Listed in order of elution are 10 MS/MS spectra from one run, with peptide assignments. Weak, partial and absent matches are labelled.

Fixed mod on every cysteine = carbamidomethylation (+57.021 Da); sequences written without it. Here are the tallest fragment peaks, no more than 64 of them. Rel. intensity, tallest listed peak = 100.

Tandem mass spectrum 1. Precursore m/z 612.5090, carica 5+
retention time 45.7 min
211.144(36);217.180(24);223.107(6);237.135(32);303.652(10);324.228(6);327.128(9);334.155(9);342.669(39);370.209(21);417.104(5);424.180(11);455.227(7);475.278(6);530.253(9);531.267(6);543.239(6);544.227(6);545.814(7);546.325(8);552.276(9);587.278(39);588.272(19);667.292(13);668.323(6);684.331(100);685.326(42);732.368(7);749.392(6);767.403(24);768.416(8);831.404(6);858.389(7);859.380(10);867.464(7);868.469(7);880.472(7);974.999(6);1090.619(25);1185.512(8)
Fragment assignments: int PL (211.144); b2 (237.135); int PLL (324.228); int PND (327.128); y6-NH3 2+ (334.155); y6 2+ (342.669); int PPND (424.180); int PNDK (455.227); int PN(+0.98)GHH (544.227); b10 2+ (545.814); int PPNDK (552.276); y5 (587.278); y6-NH3 (667.292); y6 (684.331); y21 3+ (732.368); b7-H2O (749.392); b7 (767.403); y24 3+ (831.404); b18 2+ (974.999); b10 (1090.619)
Peptide: HVSKDTVPLLPN(+0.98)GHHPAFPGNGTPPNDKN [60%]; else HVSKDTVPLLPNGHHPAFPGN(+0.98)GTPPNDKN [15%]
Same sequence; the site is what is uncertain.

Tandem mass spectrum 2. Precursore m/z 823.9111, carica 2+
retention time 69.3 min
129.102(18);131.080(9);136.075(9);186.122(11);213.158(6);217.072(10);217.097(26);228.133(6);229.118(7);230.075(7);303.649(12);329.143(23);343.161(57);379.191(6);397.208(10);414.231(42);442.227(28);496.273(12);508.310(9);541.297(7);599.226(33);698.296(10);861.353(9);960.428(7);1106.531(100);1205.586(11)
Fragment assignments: y1-H2O (129.102); Y immonium (136.075); b2 (229.118); int N(+0.98)N (230.075); int N(+0.98)NV (329.143); b3 (343.161); a4 (414.231); b4 (442.227); y4 (508.310); b5 (541.297); int PEDAAD (599.226); y10 (1106.531); y11 (1205.586)
Peptide: LN(+0.98)NVVPEDAADVYVK [45%]; else LNN(+0.98)VVPEDAADVYVK [40%]
Same sequence; the site is what is uncertain.
Protein: Cysteine synthase (cysK, A0AAX1JZP6)

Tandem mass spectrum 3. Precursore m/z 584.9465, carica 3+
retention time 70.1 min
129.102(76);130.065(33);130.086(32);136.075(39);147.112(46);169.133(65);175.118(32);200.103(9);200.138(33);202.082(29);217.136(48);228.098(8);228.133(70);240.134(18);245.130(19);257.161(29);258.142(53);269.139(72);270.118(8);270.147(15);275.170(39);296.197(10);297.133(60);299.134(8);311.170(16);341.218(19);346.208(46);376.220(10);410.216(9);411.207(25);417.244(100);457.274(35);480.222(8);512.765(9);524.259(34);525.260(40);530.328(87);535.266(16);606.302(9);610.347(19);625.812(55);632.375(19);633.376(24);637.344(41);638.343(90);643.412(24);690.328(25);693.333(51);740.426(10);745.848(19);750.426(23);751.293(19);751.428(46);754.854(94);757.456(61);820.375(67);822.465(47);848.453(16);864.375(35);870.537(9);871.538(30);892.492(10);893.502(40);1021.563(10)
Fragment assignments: y1 (175.118); a2 (217.136); int VSA-H2O (240.134); b2 (245.130); y2-NH3 (257.161); int VSA (258.142); y4 (535.266); y5 (606.302); y11 2+ (625.812); y12 2+ (690.328); y6 (693.333); y13-H2O 2+ (745.848); b6 (751.293); y13 2+ (754.854); y14 2+ (820.375); b7 (864.375)
Peptide: IMEEPELPVSATCVR plus a sodium ion in place of a proton (+21.982 Da), site not determined [90%]
Protein: Aspartate-semialdehyde dehydrogenase (asd, P10539)

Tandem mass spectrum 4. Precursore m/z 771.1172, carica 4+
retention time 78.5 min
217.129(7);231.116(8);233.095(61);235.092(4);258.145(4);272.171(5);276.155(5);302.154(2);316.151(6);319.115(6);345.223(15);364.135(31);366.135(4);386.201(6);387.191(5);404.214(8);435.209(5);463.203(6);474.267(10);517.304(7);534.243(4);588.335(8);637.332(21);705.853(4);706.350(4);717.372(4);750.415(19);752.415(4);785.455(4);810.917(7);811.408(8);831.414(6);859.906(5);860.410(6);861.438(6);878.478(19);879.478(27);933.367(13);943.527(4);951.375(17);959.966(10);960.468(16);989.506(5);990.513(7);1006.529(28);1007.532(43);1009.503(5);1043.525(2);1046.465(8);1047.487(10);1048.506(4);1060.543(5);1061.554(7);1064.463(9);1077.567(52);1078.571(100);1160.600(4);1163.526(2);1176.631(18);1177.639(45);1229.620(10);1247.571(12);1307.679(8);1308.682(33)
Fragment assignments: y2-H2O (258.145); y2 (276.155); y3-H2O (386.201); y3-NH3 (387.191); y3 (404.214); y4 (517.304); y5 (588.335); y6 (717.372); y7 (831.414); y15 2+ (859.906); y15 2+ 13C (860.410); b9-H2O (933.367); b9 (951.375); y17 2+ (959.966); y8 (960.468); y18 2+ (1009.503); b10-H2O (1046.465); y9 (1047.487); b10 (1064.463); b11 (1163.526); y11 (1247.571)
Peptide: EAIGNNSNELVSLDLDKAESENEAIQEK with a sodium ion in place of a proton (+21.982 Da) (unlocalised) [40%]

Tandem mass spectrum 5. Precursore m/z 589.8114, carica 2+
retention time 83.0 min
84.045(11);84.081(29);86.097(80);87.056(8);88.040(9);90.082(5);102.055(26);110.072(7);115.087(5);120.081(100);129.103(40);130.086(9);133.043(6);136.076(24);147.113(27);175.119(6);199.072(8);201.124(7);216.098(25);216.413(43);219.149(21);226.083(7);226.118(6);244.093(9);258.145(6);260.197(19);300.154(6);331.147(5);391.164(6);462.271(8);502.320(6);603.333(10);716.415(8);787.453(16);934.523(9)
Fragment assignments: E-H2O immonium (84.045); K-NH3 immonium (84.081); L/I immonium (86.097); a1 (87.056); D immonium (88.040); E immonium (102.055); F immonium (120.081); y1-H2O (129.103); y1-NH3 (130.086); y1 (147.113); a2 (216.098); b2-H2O (226.083); b2 (244.093); y2 (260.197); int ALD (300.154); b3 (391.164); y5 (603.333); y6 (716.415); y7 (787.453); y8 (934.523)
Peptide: NEFALDIDLK picked at isotope +1 [99%]
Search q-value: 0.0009 | Protein: ABC transporter ATP-binding protein (IGS65_006535, A0AAX1K1R1) | Residues the ladder does not order: N1-E2, D6-D8

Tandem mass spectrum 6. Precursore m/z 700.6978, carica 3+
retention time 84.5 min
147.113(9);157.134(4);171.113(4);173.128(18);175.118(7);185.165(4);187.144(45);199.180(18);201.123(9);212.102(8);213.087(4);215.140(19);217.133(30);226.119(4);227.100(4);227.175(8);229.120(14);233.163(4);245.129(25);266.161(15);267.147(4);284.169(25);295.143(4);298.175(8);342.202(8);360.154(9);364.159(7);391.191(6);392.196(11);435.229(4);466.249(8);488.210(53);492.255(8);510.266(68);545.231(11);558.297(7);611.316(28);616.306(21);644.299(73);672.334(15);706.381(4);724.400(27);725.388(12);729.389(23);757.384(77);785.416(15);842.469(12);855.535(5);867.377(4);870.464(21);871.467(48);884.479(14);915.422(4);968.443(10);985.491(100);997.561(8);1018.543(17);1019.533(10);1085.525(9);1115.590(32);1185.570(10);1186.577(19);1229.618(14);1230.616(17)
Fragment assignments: y1 (147.113); int LT-CO (187.144); int II-CO (199.180); int ID-CO (201.123); int DP (213.087); int LT (215.140); int PF-CO (217.133); int PE (227.100); int II (227.175); int ID (229.120); int PF (245.129); y2-H2O (266.161); y2-NH3 (267.147); y2 (284.169); int FF (295.143); int IID (342.202); int DPF (360.154); int PEH (364.159); int PFF (392.196); b4 (488.210); y4-H2O (492.255); y4 (510.266); b5 (545.231); y9 2+ (558.297); y5 (611.316); a6 (616.306); b6 (644.299); y6-H2O (706.381); y6 (724.400); a7 (729.389); b7 (757.384); a8 (842.469); b8 (870.464); y7 (871.467); b9 (985.491); y8 (1018.543); y9 (1115.590); b11 (1229.618); y10 (1230.616)
Peptide: RSEN(+0.98)GVIIDPFFLTPEHK [90%]
Protein: Inosine-5'-monophosphate dehydrogenase (guaB, A0AAX1K1D5) | Residues the ladder does not order: R1-N4, P15-E16

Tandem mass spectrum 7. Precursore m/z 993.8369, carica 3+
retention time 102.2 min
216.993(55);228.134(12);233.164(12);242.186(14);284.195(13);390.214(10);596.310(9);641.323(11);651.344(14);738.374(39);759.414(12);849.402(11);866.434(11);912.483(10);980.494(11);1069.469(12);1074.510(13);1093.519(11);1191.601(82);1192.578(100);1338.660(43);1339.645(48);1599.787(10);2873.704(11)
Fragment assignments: int NI (228.134); b2 (242.186); b13 2+ (641.323); y6 (651.344); y7 (738.374); y8-H2O (849.402); y9 (980.494); y11 (1192.578); y12 (1339.645); y14 (1599.787)
Peptide: IKAPESDVAGQANVFIFPDLQ(+0.98)SGNIGYK [35%]; else IKAPESDVAGQANVFIFPDLQSGNIGYK picked at isotope +1 [20%]; else IKAPESDVAGQAN(+0.98)VFIFPDLQSGNIGYK [5%]

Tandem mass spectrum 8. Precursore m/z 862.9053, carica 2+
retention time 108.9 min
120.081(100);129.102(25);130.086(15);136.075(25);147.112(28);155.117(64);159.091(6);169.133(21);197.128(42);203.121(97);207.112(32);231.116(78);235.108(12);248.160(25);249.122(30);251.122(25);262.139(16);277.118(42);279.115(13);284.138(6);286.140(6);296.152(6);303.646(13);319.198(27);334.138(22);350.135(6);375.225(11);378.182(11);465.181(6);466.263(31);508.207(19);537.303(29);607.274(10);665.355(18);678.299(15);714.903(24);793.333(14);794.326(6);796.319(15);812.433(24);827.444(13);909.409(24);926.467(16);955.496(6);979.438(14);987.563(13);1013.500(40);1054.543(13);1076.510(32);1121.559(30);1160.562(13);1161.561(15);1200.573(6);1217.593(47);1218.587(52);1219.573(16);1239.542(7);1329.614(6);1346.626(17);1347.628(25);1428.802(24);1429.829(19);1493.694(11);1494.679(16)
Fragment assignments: -
Peptide: no confident match

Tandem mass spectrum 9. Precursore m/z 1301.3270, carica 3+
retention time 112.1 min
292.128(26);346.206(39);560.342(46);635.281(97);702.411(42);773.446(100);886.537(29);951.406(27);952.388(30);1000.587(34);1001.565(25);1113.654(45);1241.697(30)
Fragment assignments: b2 (292.128); y3 (346.206); y5 (560.342); b5-NH3 (635.281); y7 (702.411); y8 (773.446); y9 (886.537); b8-NH3 (951.406); y10 (1000.587); y11 (1113.654); y12 (1241.697)
Peptide: QYVNFMNAQLGINKTYDDTSNQLQLNIAAATIQAK picked at isotope +2 [65%]; else QYVN(+0.98)FMNAQLGINKTYDDTSNQLQLNIAAATIQAK picked at isotope +1 [10%]; else QYVNFMN(+0.98)AQLGINKTYDDTSNQLQLNIAAATIQAK picked at isotope +1 [5%]
A deamidated peptide is hard to tell from a heavier isotope of the unmodified one.

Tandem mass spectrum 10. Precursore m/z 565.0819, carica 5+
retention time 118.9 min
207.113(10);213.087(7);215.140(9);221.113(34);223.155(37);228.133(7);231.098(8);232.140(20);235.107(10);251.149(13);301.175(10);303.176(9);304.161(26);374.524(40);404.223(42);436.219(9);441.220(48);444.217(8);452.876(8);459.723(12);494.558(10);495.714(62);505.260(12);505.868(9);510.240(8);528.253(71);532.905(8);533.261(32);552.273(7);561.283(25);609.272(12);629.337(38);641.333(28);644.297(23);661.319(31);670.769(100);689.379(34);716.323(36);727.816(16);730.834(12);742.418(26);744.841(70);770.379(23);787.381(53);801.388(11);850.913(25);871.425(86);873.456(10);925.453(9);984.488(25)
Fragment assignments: y3 2+ (221.113); b2 (228.133); y2 (304.161); y3 (441.220); b4 (444.217); p-H2O 5+ (561.283); y16 3+ (641.333)
Peptide: NLDTAGAQQTPGWSHEALEFLIHER picked at isotope +1 [35%]

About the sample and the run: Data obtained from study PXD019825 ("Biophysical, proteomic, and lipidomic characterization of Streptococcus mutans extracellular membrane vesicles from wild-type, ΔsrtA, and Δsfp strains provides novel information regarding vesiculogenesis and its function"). Origin (species): Streptococcus mutans serotype C. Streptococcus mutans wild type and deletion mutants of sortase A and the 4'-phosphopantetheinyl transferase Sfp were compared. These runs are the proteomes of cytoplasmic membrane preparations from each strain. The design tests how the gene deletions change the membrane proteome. Conditions of this sample: material: cytoplasmic membrane; medium: Terleckyj defined medium; genotype: srtA deletion. Proteins were cut into peptides with trypsin. These spectra were measured on Q Exactive HF.